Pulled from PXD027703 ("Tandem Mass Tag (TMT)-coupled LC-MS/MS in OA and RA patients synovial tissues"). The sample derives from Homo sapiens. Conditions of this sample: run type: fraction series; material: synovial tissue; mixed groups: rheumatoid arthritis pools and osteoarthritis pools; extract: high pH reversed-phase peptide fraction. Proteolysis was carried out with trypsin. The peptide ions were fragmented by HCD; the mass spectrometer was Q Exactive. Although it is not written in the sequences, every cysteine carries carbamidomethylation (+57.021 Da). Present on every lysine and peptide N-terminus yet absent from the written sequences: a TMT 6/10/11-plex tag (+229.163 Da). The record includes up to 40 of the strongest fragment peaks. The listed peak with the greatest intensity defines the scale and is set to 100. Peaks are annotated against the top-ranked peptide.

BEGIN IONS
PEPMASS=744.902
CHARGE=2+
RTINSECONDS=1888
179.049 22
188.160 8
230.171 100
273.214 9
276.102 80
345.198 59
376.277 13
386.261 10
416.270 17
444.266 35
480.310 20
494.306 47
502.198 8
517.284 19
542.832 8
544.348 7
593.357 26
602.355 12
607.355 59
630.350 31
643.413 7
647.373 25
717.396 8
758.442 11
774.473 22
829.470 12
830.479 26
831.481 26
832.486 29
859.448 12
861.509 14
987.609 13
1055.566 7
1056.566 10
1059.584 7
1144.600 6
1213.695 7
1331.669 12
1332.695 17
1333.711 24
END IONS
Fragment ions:
mz,ion
179.049,y1 +C
276.102,y2 +P
502.198,y4 +PE
859.448,y5 +K
1144.600,y7 +VW
345.198,b1 +D
444.266,b2 +V
630.350,b3 +W
987.609,b4 +K
494.306,b4^2
542.832,b5^2 +P
1213.695,b6 +E
607.355,b6^2
647.373,b7-17^2
416.270,a2
602.355,a3
544.348,internal WK
643.413,internal VWK
230.171,intact tag
Candidate peptides:
1. DVWKPEPC [99%]
Calculated monoisotopic mass: 1487.7848 Da; Explained intensity: 63%; Precursor neutral mass: 1487.789 Da; Order not shown by the fragments: none